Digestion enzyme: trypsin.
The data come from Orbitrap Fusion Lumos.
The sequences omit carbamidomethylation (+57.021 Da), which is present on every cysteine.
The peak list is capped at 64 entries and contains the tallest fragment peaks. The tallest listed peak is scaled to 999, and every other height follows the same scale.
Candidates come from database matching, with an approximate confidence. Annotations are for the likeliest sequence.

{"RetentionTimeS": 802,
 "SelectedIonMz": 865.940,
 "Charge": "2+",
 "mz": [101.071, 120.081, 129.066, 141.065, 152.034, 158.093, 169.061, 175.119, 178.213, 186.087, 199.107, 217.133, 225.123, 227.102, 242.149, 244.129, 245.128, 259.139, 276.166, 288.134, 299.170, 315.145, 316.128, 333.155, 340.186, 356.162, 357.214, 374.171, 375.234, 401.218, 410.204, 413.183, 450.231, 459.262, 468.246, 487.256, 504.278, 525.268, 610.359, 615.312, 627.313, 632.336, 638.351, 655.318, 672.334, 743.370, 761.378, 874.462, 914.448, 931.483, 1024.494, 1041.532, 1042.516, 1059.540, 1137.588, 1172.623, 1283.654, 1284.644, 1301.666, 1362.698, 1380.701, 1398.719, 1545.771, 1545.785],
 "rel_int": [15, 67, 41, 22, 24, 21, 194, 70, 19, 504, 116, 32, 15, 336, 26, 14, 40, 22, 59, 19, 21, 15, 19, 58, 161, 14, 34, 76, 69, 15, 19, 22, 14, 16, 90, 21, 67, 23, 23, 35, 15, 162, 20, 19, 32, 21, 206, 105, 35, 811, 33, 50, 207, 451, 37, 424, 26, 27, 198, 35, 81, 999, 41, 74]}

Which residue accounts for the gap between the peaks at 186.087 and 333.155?
The separation is 147.068, consistent with phenylalanine (F) at residue mass 147.068.

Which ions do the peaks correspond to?
175.119,y1 +R
276.166,y2 +T
375.234,y3 +V
504.278,y4 +E
632.336,y5 +Q
761.378,y6 +E
874.462,y7 +L
931.483,y8 +G
1059.540,y9 +Q
1172.623,y10 +L
1301.666,y11 +E
1398.719,y12 +P
1545.785,y13 +F
186.087,b2 +GQ
333.155,b3 +F
672.334,b6 +PEL
259.139,y2-NH3
615.312,y5-NH3
743.370,y6-H2O
914.448,y8-NH3
1041.532,y9-H2O
1042.516,y9-NH3
1283.654,y11-H2O
1284.644,y11-NH3
1380.701,y12-H2O
169.061,b2-NH3
315.145,b3-H2O
316.128,b3-NH3
413.183,b4-NH3
158.093,a2
199.107,internal-PE-CO
217.133,internal-FP-CO
227.102,internal-PE
242.149,internal-LQ
245.128,internal-FP
299.170,internal-LQG
340.186,internal-PEL
356.162,internal-FPE-H2O
374.171,internal-FPE
468.246,internal-PELQ
487.256,internal-FPEL
525.268,internal-PELQG
638.351,internal-PELQGL
101.071,imm(Q)
120.081,imm(F)

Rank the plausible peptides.
GQFPELQGLEQEVTR
How sure: high
Could also be: none found

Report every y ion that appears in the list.
y1, y2, y3, y4, y5, y6, y7, y8, y9, y10, y11, y12 and y13.